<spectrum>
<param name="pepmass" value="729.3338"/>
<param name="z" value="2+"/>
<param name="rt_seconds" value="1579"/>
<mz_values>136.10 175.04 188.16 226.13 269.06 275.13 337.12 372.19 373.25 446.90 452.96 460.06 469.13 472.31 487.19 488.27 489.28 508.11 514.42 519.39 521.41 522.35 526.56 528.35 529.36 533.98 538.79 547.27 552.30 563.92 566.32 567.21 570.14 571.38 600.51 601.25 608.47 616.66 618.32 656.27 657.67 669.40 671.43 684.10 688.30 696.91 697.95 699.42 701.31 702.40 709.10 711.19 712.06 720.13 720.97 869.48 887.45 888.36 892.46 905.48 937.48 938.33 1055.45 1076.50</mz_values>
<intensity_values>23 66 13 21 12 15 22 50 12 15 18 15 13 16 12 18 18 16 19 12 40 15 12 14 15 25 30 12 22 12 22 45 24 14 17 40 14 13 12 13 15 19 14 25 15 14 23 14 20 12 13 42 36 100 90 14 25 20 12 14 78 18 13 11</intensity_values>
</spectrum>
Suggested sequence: GSGYRPC(cam)NYVER
Estimated confidence: firm, 99%
Modified residues: carbamidomethylation on C7; Molecular formula: C61H92N20O20S; Monoisotopic mass: 1456.6517 Da; Intensity explained: 33%; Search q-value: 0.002; Neutral mass: 1456.653 Da; Order not shown by the fragments: G1-Y4, C7-N8, V10-E11
Identified fragments:
136.10 Imm-Y
175.04 y1
337.12 a4
521.41 b5
522.35 b5 isotope
547.27 y8++
566.32 y4
601.25 b6-NH3
618.32 b6
720.13 parent-H2O++
892.46 b8
937.48 y7
938.33 y7 isotope
1055.45 b9
1076.50 y8-NH3

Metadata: The study covers Rhizobium sp. Leaf68 and Sphingomonas sp. Leaf257. Protein cleavage by trypsin. The fragmentation method was HCD, and the measurements were made on Orbitrap Fusion. Fragment tolerance: 0.5 m/z.